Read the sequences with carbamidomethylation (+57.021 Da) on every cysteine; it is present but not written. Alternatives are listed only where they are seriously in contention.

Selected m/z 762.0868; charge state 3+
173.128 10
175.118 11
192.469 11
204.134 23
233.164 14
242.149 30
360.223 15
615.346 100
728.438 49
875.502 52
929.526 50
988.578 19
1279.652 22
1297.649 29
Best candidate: AGLADPNRPVASFIFLGPTGVGK (very likely)
Precursor mass error: +0.4 ppm
Fragment assignments:
* 204.13 = y2
* 242.15 = b3
* 360.22 = y4
* 615.35 = y7
* 728.44 = y8
* 875.50 = y9
* 988.58 = y10
* 1279.65 = b13-NH3

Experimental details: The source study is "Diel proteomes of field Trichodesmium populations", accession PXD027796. Recorded for this sample: organism: Trichodesmium; material: colonies of mixed morphology; setting: open ocean surface, subtropical Atlantic; extract: SDS protein extract, tryptic digest. The digestion used trypsin. MS instrument: Q Exactive HF.